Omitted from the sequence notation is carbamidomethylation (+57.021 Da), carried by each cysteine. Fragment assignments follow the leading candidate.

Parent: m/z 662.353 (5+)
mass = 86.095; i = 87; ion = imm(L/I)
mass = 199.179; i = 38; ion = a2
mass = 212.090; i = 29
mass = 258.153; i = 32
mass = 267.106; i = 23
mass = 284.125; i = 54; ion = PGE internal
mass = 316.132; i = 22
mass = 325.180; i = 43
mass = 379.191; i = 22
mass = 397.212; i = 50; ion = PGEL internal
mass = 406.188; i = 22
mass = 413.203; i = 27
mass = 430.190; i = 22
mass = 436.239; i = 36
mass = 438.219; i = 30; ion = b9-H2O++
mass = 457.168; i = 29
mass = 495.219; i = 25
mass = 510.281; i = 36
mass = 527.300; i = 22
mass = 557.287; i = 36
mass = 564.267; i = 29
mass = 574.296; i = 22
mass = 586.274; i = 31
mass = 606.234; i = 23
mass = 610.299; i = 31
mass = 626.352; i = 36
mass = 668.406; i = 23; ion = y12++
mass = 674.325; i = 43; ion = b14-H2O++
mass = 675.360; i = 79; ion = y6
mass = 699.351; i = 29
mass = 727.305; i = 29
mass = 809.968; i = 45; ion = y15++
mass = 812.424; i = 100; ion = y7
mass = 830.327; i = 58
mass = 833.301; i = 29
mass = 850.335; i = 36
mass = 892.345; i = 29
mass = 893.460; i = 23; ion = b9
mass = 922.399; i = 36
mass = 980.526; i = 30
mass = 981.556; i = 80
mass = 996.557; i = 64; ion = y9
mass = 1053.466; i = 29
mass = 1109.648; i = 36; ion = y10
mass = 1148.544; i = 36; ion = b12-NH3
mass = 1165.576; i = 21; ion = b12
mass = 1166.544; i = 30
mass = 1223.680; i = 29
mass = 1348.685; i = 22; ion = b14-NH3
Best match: LLGTQHGEGNSALSPLNPGELLIALHNIDSVK [90%]
PTMs: none | Molecular formula: C145H239N41O47 | Share of listed intensity explained: 42% | Cleavages seen: 8 of 31 | Source protein: Symplekin (SYMPK, Q92797) | Residues: 925-956 | Measured neutral mass: 3306.729 Da | Residues the ladder does not order: L1-G9, N10-A12, L13-N17, P18-E20, A24-L25, N27-K32

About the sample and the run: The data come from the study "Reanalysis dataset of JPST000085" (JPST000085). Source organism: Homo sapiens. Conditions of this sample: strain: 585A1 induced pluripotent stem cell line; material: cells. Enzyme: trypsin. The mass spectrometer used for acquisition was TripleTOF 5600.